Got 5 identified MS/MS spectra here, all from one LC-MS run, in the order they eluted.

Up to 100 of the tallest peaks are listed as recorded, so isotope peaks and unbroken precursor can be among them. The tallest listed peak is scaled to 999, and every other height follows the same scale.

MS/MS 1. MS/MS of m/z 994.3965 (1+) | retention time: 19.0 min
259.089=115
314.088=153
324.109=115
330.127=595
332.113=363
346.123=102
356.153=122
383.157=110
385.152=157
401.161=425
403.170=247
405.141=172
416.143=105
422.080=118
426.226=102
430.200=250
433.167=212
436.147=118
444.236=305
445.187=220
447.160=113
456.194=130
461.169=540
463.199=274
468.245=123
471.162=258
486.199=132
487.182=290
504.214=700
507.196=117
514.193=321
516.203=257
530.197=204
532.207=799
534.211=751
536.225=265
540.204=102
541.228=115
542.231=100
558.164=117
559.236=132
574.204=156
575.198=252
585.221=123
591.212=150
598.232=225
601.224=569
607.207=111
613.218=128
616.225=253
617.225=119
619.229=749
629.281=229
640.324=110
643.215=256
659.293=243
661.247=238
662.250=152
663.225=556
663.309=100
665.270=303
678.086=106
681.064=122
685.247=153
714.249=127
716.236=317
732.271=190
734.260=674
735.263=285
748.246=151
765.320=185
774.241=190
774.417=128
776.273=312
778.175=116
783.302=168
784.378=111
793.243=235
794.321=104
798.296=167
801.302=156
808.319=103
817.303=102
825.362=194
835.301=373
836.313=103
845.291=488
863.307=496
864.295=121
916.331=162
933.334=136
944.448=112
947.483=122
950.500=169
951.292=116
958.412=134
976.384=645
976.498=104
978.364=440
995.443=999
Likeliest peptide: AEEMASDEL (confidence 99%)
Calculated monoisotopic mass: 993.3961 Da
Error: -6.9 ppm
Observed mass: 993.389 Da
Ion assignments: 330.13 b3 | 405.14 internal MASD | 433.17 a4 | 445.19 y4-H2O | 461.17 b4 | 463.20 y4 | 504.21 a5 | 514.19 b5-H2O | 532.21 b5 | 601.22 b6-H2O | 619.23 b6 | 665.27 y6 | 716.24 b7-H2O | 734.26 b7 | 735.26 b7 isotope | 794.32 y7 | 835.30 a8 | 836.31 a8 isotope | 845.29 b8-H2O | 863.31 b8 | 976.38 prec-H2O

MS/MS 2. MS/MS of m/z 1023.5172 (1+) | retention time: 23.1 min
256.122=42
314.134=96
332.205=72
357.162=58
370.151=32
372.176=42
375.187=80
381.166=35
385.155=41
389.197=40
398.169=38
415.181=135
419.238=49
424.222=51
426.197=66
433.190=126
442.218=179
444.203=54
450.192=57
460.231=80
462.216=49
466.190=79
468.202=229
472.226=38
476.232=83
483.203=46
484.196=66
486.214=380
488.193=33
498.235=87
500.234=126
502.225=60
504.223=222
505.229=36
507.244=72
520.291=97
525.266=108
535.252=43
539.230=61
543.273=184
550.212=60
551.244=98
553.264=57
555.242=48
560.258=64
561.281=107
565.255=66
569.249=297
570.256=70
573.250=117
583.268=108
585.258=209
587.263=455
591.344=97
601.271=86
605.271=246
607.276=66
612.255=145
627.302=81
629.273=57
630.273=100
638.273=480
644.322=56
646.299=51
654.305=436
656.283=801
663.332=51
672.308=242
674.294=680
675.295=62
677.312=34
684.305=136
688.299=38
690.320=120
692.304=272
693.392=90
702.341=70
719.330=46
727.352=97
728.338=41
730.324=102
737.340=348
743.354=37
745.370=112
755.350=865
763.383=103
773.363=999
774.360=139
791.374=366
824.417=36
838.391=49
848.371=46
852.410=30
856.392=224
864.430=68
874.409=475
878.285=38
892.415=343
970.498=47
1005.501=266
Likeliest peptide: TETTATSVTL (confidence 99%)
Calculated monoisotopic mass: 1022.5132 Da
Error: -3.2 ppm
Species: Homo sapiens
Observed mass: 1022.510 Da
Ion assignments: 332.21 y3 | 375.19 internal TTAT | 389.20 internal TSVT | 419.24 y4 | 433.19 b4 | 476.23 a5 | 486.21 b5-H2O | 504.22 b5 | 505.23 b5 isotope | 520.29 y5 | 587.26 b6-H2O | 591.34 y6 | 605.27 b6 | 674.29 b7-H2O | 675.30 b7-H2O isotope | 692.30 b7 | 763.38 a8 | 773.36 b8-H2O | 774.36 b8-H2O isotope | 791.37 b8 | 864.43 a9 | 874.41 b9-H2O | 892.42 b9 | 1005.50 prec-H2O

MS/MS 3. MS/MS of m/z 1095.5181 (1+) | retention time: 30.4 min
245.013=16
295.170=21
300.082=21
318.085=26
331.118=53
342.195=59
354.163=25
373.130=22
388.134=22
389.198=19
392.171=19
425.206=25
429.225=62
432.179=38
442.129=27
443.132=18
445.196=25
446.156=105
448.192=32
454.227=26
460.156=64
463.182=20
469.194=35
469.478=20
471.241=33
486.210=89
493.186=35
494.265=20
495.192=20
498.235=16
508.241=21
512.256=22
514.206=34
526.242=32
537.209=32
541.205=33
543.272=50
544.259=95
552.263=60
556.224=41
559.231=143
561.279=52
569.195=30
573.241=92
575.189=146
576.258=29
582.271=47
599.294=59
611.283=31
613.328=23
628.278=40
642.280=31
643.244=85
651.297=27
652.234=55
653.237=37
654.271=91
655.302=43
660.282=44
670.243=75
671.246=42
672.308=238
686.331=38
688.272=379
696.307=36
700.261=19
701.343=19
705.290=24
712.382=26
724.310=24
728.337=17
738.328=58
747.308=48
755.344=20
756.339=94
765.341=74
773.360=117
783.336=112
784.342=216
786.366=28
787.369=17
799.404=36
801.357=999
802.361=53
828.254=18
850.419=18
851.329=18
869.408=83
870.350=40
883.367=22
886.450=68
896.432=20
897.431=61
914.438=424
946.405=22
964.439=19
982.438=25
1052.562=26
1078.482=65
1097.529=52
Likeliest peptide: LLDSDQELY (confidence 99%)
Calculated monoisotopic mass: 1094.5132 Da
Error: -2.1 ppm
Species: Homo sapiens
Observed mass: 1094.511 Da
Ion assignments: 295.17 y2 | 331.12 internal SDQ | 342.20 b3 | 373.13 internal DQE | 429.23 b4 | 446.16 internal DSDQ | 486.21 internal DQEL | 526.24 b5-H2O | 544.26 b5 | 552.26 y4 | 655.30 b6-NH3 | 672.31 b6 | 773.36 a7 | 783.34 b7-H2O | 784.34 b7-NH3 | 801.36 b7 | 802.36 b7 isotope | 851.33 y7-H2O | 886.45 a8 | 896.43 b8-H2O | 897.43 b8-NH3 | 914.44 b8 | 964.44 y8-H2O | 982.44 y8 | 1078.48 prec-NH3

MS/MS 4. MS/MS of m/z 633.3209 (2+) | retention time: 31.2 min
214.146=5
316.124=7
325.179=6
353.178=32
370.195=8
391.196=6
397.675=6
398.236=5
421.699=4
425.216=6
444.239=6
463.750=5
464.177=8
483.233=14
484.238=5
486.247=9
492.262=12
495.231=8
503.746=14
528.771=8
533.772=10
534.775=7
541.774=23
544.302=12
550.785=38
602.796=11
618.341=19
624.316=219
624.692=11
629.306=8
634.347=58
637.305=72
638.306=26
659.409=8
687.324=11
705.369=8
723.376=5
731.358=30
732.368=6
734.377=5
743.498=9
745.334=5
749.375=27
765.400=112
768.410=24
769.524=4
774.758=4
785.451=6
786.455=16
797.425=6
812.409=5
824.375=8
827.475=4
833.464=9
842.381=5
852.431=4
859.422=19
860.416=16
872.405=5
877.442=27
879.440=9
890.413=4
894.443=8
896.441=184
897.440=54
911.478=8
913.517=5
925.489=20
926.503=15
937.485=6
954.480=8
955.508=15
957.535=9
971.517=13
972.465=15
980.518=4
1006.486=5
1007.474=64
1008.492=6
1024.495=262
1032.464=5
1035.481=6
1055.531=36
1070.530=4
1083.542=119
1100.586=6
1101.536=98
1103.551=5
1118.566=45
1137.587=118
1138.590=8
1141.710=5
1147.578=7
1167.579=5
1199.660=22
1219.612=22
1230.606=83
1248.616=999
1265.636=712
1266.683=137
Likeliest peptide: QLQMKRWEF (confidence 99%)
Calculated monoisotopic mass: 1264.6387 Da
Error: -9.0 ppm
Species: Homo sapiens
Observed mass: 1264.627 Da
Ion assignments: 353.18 b3-NH3 | 483.23 b4-H2O | 484.24 b4-H2O isotope | 503.75 y7-H2O^2 | 541.77 b8-H2O^2 | 544.30 internal QMKR | 550.79 b8^2 | 624.32 prec-H2O^2 | 637.31 y4 | 638.31 y4 isotope | 765.40 y5 | 768.41 b6-NH3 | 896.44 y6 | 897.44 y6 isotope | 971.52 b7 | 1006.49 y7-H2O | 1007.47 y7-NH3 | 1008.49 y7-NH3 isotope | 1024.50 y7 | 1083.54 b8-NH3 | 1137.59 y8 | 1138.59 y8 isotope | 1265.64 prec

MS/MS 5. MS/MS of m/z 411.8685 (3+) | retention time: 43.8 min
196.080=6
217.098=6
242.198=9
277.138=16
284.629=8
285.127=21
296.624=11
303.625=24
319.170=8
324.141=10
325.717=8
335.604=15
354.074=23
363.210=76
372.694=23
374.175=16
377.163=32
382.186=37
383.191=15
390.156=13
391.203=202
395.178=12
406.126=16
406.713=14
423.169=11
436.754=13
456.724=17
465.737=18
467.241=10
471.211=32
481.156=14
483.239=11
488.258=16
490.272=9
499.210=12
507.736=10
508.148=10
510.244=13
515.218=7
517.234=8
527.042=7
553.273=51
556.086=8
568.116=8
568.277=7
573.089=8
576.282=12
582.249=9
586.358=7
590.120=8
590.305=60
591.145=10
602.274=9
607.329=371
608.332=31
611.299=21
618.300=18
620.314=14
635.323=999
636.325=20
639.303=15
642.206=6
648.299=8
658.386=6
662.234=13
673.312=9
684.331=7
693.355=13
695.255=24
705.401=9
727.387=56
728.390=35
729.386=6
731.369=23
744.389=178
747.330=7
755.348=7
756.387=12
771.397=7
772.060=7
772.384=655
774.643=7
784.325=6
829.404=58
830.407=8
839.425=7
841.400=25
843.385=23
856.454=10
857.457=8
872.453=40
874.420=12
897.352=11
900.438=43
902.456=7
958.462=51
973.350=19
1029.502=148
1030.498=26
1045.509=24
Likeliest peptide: RAYPFHWAW (confidence 99%)
Calculated monoisotopic mass: 1232.5879 Da
Error: -3.5 ppm
Species: Homo sapiens
Observed mass: 1232.584 Da
Ion assignments: 324.14 internal HW | 363.21 a3 | 374.18 b3-NH3 | 382.19 internal PFH | 383.19 internal PFH isotope | 391.20 b3 | 395.18 internal HWA | 471.21 internal FHW | 488.26 b4 | 607.33 a5 | 608.33 a5 isotope | 618.30 b5-NH3 | 635.32 b5 | 636.33 b5 isotope | 639.30 internal PFHWA | 744.39 a6 | 755.35 b6-NH3 | 772.38 b6 | 843.39 y6 | 958.46 b7 | 1029.50 b8 | 1030.50 b8 isotope

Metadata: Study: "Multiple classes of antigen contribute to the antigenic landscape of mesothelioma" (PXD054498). In terms of species, the sample is from Homo sapiens. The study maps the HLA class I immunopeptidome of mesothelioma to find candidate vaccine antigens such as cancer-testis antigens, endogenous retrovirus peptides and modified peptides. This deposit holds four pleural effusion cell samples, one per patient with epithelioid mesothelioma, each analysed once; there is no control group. Sample conditions: material: pleural effusion cells; clinical group: epithelioid malignant pleural mesothelioma; extract: HLA class I peptides (W6/32 immunoprecipitation). Digestion protocol: none (no protease). The spectra were recorded on Bruker Daltonics timsTOF series.